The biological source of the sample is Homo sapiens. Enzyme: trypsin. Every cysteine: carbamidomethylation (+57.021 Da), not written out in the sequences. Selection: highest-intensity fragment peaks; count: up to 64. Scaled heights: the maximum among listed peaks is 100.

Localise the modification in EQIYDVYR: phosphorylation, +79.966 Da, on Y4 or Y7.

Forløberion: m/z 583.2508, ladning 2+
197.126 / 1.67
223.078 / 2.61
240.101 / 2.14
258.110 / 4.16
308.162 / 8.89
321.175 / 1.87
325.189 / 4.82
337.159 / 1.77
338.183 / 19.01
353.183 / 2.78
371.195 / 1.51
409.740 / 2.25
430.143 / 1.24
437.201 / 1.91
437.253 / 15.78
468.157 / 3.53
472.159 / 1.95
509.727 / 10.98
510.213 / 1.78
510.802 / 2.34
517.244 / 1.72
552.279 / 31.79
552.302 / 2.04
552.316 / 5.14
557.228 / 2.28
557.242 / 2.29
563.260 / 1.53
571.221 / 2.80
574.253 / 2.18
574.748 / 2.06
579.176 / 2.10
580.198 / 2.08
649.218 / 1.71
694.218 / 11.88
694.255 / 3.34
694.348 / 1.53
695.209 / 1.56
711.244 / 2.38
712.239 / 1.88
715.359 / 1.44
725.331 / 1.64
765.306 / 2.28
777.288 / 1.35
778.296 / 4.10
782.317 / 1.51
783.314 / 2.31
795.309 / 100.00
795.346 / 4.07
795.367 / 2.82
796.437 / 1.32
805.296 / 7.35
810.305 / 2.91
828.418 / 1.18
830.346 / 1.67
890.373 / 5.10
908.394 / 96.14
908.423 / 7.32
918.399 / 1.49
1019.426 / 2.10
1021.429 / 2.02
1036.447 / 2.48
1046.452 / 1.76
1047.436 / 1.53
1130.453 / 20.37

Y4 accounts for y2 at 338.183, y3 at 437.253 and y4 at 552.279, which Y7 cannot do. Assigned site Y4: EQIY(+79.97)DVYR.

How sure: 99%
Fragment annotation: y5 (795.309) | y6 (908.394) | y4 (552.279) | y2 (338.183) | y3 (437.253) | y7-H2O^2 (509.727) | b2 (258.110) | b6-H2O (810.305) | internal IY(+79.97)DV (571.221) | b3-H2O (353.183) | y7 (1036.447) | b5-H2O (711.244) | b2-H2O (240.101) | y7-NH3 (1019.426) | y7-NH3^2 (510.213) | b3 (371.195)